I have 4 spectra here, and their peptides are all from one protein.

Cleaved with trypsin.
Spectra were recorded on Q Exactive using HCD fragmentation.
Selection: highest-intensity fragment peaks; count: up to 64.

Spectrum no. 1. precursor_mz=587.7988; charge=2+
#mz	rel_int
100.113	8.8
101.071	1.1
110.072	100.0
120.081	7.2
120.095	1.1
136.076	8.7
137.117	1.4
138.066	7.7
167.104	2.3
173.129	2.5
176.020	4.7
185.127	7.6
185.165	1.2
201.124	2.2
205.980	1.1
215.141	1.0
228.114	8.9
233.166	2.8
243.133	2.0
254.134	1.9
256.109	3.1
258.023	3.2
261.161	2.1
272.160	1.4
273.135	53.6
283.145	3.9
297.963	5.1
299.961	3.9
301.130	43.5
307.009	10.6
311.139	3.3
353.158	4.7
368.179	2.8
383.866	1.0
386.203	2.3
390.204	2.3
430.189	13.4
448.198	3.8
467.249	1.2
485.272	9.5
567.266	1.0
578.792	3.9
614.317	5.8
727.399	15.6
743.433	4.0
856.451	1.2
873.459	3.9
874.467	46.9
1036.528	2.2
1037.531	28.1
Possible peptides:
1. HYFIEVNSR(+10) (99%)
Assigned peaks:
  185.127 y(1)
  272.160 y(2)
  386.203 y(3)
  485.272 y(4)
  614.317 y(5)
  727.399 y(6)
  874.467 y(7)
  1037.531 y(8)
  301.130 b(2)
  448.198 b(3)
  856.451 y(7)-H2O
  430.189 b(3)-H2O
  273.135 a(2)
  578.792 prec-H2O^2
  215.141 internal-IE-CO
  233.166 internal-FI-CO
  243.133 internal-IE
  261.161 internal-FI
  283.145 internal-YF-CO
  311.139 internal-YF
  390.204 internal-FIE
  110.072 imm. H
  120.081 imm. F
  136.076 imm. Y

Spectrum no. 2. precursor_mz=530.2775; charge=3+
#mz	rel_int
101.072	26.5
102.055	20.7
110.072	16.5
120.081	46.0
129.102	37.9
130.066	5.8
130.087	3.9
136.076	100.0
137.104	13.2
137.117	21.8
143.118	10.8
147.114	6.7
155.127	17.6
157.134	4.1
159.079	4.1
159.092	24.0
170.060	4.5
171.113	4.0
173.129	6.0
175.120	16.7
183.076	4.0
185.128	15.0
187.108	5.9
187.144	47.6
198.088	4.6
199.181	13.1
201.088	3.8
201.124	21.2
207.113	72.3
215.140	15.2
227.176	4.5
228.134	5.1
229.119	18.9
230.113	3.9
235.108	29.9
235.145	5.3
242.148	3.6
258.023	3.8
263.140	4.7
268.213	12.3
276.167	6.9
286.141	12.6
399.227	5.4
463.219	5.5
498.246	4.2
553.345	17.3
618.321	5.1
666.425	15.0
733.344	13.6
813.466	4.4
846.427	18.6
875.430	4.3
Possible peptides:
1. AYVEANQM(ox)LGDLIK(+8) (99%)
Assigned peaks:
  155.127 y(1)
  268.213 y(2)
  553.345 y(5)
  666.425 y(6)
  813.466 y(7)
  235.108 b(2)
  463.219 b(4)
  137.117 y(1)-H2O
  207.113 a(2)
  286.141 internal-LGD
  399.227 internal-LGDL
  101.072 imm. Q
  102.055 imm. E
  136.076 imm. Y

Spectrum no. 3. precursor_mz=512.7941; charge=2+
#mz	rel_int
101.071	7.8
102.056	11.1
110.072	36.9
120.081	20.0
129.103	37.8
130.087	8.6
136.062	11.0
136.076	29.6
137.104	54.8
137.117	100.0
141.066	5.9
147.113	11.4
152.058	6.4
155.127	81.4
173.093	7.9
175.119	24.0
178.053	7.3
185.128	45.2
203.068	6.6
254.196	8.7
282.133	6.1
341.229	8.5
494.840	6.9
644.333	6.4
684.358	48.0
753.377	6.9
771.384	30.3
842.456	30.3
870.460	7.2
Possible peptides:
1. TR(+10)LTSDSVK(+8) (99%)
Assigned peaks:
  155.127 y(1)
  254.196 y(2)
  341.229 y(3)
  644.333 y(6)
  684.358 b(6)
  771.384 b(7)
  870.460 b(8)
  137.117 y(1)-H2O
  753.377 b(7)-H2O

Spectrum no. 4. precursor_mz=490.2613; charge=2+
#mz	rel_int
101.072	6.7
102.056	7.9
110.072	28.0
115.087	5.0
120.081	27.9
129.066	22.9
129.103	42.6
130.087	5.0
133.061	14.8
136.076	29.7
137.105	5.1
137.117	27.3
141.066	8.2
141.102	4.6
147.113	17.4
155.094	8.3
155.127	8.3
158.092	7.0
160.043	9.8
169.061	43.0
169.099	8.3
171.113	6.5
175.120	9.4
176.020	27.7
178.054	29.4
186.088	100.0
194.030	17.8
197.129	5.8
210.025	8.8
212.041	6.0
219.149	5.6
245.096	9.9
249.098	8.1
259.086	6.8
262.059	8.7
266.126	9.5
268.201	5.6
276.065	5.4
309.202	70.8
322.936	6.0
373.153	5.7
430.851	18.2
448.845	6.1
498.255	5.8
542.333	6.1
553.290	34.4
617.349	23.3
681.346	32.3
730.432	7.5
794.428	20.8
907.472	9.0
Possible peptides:
1. GQIGAPM(ox)PGK(+8) (98%)
Assigned peaks:
  155.127 y(1)
  309.202 y(3)
  553.290 y(5)
  681.346 y(7)
  794.428 y(8)
  186.088 b(2)
  137.117 y(1)-H2O
  617.349 y(7)-CH4SO
  730.432 y(8)-CH4SO
  169.061 b(2)-NH3
  158.092 a(2)
  373.153 internal-GAPM(ox)
  101.072 imm. Q

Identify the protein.
Pyruvate carboxylase, mitochondrial (PC, P11498, Homo sapiens).

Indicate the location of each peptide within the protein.
TRLTSDSVK (289-297), HYFIEVNSR (320-328), AYVEANQMLGDLIK (893-906), GQIGAPMPGK (1110-1119).

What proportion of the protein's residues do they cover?
That is 42 of 1178 residues, so 4%.